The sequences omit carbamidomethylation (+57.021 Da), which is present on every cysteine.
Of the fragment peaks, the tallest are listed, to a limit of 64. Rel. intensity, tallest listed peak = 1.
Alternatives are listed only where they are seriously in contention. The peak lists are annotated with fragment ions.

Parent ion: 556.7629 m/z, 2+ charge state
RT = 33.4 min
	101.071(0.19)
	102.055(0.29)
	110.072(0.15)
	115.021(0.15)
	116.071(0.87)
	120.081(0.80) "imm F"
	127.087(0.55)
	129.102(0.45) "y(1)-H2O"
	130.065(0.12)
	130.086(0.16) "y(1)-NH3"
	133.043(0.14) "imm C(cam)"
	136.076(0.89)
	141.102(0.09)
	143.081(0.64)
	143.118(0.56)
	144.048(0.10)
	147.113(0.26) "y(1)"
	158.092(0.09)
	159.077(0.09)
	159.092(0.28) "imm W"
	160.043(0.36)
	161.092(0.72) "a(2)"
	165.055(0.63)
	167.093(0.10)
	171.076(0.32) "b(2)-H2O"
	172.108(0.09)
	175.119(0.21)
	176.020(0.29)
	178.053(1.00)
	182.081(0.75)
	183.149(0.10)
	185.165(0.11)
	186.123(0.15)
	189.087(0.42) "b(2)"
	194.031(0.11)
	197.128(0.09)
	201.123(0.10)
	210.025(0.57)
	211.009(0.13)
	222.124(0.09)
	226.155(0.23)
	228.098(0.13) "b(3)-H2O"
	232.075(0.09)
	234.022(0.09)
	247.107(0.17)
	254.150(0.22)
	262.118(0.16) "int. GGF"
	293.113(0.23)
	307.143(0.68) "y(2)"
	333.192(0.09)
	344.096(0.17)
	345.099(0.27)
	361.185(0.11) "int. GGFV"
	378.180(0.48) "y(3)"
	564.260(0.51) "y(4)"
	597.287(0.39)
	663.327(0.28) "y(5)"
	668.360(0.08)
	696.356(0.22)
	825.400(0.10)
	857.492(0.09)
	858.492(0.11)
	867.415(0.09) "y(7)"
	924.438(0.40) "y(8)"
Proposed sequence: STGGFVWACK (prob. 0.99)
Mods: only the fixed ones | Chemical formula: C50H73N13O14S | Theoretical neutral mass: 1111.5121 Da | Error: -0.7 ppm | Precursor neutral mass: 1111.511 Da

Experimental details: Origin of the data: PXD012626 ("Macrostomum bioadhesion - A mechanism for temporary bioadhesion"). Taxon: Macrostomum lignano. Recorded for this sample: strain: DV1; material: adhesive footprints. enzyme=trypsin. Acquired on Q Exactive with HCD.